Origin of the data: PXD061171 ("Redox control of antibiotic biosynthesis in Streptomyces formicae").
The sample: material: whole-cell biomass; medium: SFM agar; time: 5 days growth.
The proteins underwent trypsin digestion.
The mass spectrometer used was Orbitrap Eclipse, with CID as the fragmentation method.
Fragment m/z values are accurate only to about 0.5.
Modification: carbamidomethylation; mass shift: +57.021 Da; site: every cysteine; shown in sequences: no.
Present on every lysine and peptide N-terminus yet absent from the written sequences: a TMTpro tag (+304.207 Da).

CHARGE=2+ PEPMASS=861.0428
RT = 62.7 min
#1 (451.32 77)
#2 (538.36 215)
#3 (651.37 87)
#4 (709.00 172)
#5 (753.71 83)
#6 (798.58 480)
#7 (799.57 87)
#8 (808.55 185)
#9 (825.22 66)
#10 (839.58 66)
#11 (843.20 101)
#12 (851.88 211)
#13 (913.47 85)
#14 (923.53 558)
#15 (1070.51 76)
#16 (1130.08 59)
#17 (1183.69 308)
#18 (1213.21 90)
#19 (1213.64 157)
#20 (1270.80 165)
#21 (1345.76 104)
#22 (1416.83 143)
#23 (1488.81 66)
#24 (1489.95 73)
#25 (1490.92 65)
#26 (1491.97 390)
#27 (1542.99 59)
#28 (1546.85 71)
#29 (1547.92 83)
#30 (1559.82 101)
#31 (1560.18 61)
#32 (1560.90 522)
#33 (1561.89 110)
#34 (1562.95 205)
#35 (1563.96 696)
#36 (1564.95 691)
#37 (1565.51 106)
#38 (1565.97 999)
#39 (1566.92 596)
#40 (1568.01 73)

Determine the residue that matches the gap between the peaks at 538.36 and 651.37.
Taking the difference yields 113.01, in agreement with leucine or isoleucine (L/I), residue mass 113.08.

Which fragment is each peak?
451.32 is y1 +K; 538.36 is y2 +S; 651.37 is y3 +L; 798.58 is y4 +F; 913.47 is y5 +D; 1345.76 is y6 +K; 808.55 is b2 +AK; 923.53 is b3 +D; 1070.51 is b4 +F; 1183.69 is b5 +L; 1270.80 is b6 +S; 851.88 is prec-H2O 2+; 799.57 is y4 isotope

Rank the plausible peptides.
AKDFLSK
Estimated probability: 99%